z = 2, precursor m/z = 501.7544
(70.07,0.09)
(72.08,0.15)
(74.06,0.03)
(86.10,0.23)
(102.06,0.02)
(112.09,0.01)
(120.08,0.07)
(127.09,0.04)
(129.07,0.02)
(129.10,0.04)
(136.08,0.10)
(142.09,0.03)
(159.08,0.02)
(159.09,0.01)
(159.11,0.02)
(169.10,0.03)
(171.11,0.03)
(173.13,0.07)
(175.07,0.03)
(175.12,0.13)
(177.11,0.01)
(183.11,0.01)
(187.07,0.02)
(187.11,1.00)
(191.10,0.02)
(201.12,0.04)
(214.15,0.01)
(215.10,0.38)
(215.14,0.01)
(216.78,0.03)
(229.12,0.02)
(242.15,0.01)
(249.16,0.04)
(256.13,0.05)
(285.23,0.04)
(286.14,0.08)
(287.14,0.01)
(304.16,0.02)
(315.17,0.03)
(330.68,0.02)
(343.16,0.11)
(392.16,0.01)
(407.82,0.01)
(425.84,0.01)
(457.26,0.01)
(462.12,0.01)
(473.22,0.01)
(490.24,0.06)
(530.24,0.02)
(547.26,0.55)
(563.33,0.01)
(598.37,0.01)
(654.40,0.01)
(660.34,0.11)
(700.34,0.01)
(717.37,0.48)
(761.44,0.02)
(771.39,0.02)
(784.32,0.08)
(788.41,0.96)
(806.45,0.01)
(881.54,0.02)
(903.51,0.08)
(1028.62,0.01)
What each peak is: 175.12 (y1 +R), 304.16 (y2 +E), 490.24 (y3 +W), 547.26 (y4 +G), 660.34 (y5 +I), 330.68 (y5++), 717.37 (y6 +G), 788.41 (y7 +A), 215.10 (b2 +DV), 286.14 (b3 +A), 343.16 (b4 +G), 287.14 (y2-NH3), 473.22 (y3-NH3), 530.24 (y4-NH3), 700.34 (y6-NH3), 187.11 (a2), 315.17 (a4), 129.07 (AG internal), 171.11 (VA internal), 242.15 (AGI internal), 72.08 (imm. V), 86.10 (imm. L/I), 102.06 (imm. E), 112.09 (imm. R-NH3), 159.09 (imm. W)
Top hit: DVAGIGWER
Assignment confidence: 0.99
Modifications: none
Mass error: +1.2 ppm
Explained intensity: 79%
Bond coverage: 7 of 8
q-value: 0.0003
Protein: Probable E3 ubiquitin-protein ligase HECTD4 (HECTD4, Q9Y4D8)
Taxon: Homo sapiens
Measured neutral mass: 1001.494 Da
Stretches of unproven order: D1-V2

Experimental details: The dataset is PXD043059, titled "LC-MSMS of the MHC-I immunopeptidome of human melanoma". Sample organism: Homo sapiens. Sample details: extract: MHC class I immunoprecipitated peptides. The workflow contained no protease digestion step. Instrument used: orbitrap.